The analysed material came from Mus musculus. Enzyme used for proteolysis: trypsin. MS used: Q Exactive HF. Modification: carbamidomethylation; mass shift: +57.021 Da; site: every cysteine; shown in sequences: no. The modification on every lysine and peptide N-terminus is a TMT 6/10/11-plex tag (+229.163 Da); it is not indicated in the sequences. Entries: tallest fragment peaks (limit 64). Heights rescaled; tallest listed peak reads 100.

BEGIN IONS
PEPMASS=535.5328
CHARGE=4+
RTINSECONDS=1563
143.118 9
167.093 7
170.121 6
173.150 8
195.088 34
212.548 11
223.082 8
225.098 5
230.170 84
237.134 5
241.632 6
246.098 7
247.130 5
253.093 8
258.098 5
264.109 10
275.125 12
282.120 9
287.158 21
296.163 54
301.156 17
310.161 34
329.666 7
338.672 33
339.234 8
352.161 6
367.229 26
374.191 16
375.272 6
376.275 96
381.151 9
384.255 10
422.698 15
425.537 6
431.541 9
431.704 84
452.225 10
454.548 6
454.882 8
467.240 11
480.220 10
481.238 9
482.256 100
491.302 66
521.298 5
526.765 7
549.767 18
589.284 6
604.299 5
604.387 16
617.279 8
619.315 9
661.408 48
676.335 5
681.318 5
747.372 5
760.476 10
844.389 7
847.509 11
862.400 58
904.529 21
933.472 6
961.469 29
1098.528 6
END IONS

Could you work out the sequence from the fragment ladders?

Neutral precursor mass: 2138.102 Da, from m/z 535.5328 at charge 4+.

The y ions, taken from the C-terminus, build up from water plus a proton (19.018):
y1 376.275: +357.257 = K(+229.16)
y2 491.302: +115.027 = D
y3 604.387: +113.085 = L/I
y4 661.408: +57.021 = G
y5 760.476: +99.068 = V
y6 847.509: +87.033 = S
y7 904.529: +57.020 = G
Gap from the last y ion to MH+: 1234.58 = a gap, left open

The b series goes from the N-terminus, and its starting value is a proton (1.007):
b1 367.229: +366.222 = H with the terminal +229.16
b2 482.256: +115.027 = D
b3 619.315: +137.059 = H
b4 676.335: +57.020 = G
b5 747.372: +71.037 = A
b6 862.400: +115.028 = D
b7 961.469: +99.069 = V
b8 1098.528: +137.059 = H

Across the two ladders, b 1098.528 to the complement of y 904.529: 137.06 = H

Spectrum assigned to HDHGADVHHGSVGLDK (calc. 2138.102 Da). The steps do not tell L from I, so the letters chosen there are not shown by the ladders.

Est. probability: 0.99
Annotated peaks: 167.093 is int(HG-CO) | 195.088 is int(HG) | 225.098 is int(DH-CO) | 230.170 is cleaved tag | 237.134 is int(VH) | 241.632 is b2(2+) | 247.130 is int(HH-CO) | 253.093 is int(DH) | 264.109 is int(HGS-H2O) | 275.125 is int(HH) | 282.120 is int(HGS) | 301.156 is b3-H2O(2+) | 310.161 is b3(2+) | 329.666 is b4-H2O(2+) | 338.672 is b4(2+) | 339.234 is a1 | 352.161 is int(DVH) | 367.229 is b1 | 374.191 is b5(2+) | 376.275 is y1 | 381.151 is int(DHGA) | 422.698 is b6-H2O(2+) | 431.541 is b10(3+) | 431.704 is b6(2+) | 481.238 is b7(2+) | 482.256 is b2 | 491.302 is y2 | 521.298 is y8(2+) | 549.767 is b8(2+) | 604.387 is y3 | 619.315 is b3 | 661.408 is y4 | 676.335 is b4 | 681.318 is b11-H2O(2+) | 747.372 is b5 | 760.476 is y5 | 844.389 is b6-H2O | 847.509 is y6 | 862.400 is b6 | 904.529 is y7 | 933.472 is a7 | 961.469 is b7 | 1098.528 is b8